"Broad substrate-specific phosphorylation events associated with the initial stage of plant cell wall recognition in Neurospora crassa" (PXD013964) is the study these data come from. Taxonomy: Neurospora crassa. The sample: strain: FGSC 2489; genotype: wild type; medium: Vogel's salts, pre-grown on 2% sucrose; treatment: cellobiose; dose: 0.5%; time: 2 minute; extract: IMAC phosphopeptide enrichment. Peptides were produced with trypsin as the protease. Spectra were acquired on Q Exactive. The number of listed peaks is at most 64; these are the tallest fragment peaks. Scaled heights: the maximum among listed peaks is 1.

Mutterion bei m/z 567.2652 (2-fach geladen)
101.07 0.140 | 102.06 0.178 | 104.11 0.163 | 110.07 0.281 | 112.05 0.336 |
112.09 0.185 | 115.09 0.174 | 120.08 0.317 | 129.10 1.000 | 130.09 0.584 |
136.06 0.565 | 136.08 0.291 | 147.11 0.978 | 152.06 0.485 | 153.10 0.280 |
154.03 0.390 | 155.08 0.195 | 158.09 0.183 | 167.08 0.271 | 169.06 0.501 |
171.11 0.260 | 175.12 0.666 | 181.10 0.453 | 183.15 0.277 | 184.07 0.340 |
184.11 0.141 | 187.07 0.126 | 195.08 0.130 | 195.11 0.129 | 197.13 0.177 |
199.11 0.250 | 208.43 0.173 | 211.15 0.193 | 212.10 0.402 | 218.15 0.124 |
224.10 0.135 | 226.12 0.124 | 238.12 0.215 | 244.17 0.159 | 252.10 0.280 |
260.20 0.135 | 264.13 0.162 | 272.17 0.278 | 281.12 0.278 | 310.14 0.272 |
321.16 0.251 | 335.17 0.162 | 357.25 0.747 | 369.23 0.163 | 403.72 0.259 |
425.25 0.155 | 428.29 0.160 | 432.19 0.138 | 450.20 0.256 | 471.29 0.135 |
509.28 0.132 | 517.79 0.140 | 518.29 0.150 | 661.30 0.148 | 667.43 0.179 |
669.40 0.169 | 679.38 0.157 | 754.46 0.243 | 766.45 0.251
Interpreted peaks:
* 129.10 = y1-18
* 147.11 = y1
* 357.25 = y3
* 130.09 = y1-17
* 169.06 = b2-18
* 766.45 = y7
* 102.06 = a1
* 669.40 = y6
* 425.25 = y8-98^2
* 260.20 = y2
* 471.29 = y4
* 187.07 = b2
Top candidate: EGT[Phospho]PTPNPLK (high)
Modifications: phosphorylation on T3; Molecular formula: C46H77N12O19P; Error: -0.6 ppm; Bond coverage: 7 of 9; Source protein: Nucleoporin Nup159/Nup146 N-terminal domain-containing protein (NCU08604, Q7SDF8); Protein positions: 1389-1398; Species: Neurospora crassa; Precursor neutral mass: 1132.516 Da